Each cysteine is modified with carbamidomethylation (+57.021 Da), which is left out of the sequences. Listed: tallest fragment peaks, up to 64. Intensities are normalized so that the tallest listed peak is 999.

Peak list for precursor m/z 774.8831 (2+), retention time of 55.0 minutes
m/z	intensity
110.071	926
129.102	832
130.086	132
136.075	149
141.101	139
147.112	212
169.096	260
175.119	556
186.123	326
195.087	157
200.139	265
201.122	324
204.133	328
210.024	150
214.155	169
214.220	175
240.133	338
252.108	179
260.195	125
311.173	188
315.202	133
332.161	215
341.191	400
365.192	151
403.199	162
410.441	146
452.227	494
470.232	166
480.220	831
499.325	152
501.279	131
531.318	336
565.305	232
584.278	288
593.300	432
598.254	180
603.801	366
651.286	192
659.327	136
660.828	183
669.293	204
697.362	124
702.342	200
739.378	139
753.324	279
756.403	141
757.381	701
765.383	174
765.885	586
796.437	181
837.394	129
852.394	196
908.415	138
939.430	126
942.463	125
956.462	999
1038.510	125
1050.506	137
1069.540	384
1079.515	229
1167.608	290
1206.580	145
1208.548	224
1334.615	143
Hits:
1. DLNHICVINEHGK (confident)
PTMs: only the fixed ones
Molecular formula: C65H105N21O21S
Precursor mass error: +0.1 ppm
Matched intensity: 60%
Backbone bonds with an ion: 11 of 12
Protein match: Hypoxanthine phosphoribosyltransferase (DPMN_058387, A0A9D4C1X7)
Residues whose order the peaks leave open: D1-L2
Fragment matches: imm. H = 110.071 | y1-H2O+ = 129.102 | y1-NH3+ = 130.086 | y1+ = 147.112 | y2-H2O+ = 186.123 | internal HG = 195.087 | a2+ = 201.122 | y2+ = 204.133 | internal NH = 252.108 | y3+ = 341.191 | internal LNH = 365.192 | y4-H2O+ = 452.227 | y4+ = 470.232 | b4+ = 480.220 | a5+ = 565.305 | y5+ = 584.278 | b5+ = 593.300 | y10++ = 603.801 | y11++ = 660.828 | y6+ = 697.362 | b6+ = 753.324 | precursor-H2O++ = 765.885 | y7+ = 796.437 | b7+ = 852.394 | y8-NH3+ = 939.430 | y8+ = 956.462 | y9+ = 1069.540 | b9+ = 1079.515 | y10+ = 1206.580 | b10+ = 1208.548

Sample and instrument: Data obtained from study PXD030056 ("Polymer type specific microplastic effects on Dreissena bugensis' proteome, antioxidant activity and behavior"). The origin of the sample is Dreissena rostriformis bugensis. Recorded for this sample: material: digestive gland. Enzyme used for proteolysis: trypsin. Instrument = Q Exactive HF-X.